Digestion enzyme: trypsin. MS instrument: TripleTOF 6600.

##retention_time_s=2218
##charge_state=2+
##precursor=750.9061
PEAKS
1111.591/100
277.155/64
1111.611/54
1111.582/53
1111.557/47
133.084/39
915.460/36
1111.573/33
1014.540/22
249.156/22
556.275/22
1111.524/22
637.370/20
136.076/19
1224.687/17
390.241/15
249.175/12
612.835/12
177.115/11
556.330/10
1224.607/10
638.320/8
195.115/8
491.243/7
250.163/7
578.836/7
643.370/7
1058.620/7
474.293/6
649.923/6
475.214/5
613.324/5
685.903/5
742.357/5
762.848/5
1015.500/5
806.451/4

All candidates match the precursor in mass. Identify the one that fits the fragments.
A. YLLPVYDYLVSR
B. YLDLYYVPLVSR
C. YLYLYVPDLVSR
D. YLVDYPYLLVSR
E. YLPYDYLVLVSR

(A)

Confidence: very high
Interpreted peaks:
- 136.08: immonium Y
- 249.16: a2
- 250.16: a2 M+1
- 277.16: b2
- 390.24: b3
- 475.21: int(PVYD)
- 612.84: y10^2
- 637.37: y5
- 915.46: y7
- 1014.54: y8
- 1111.58: y9
- 1224.69: y10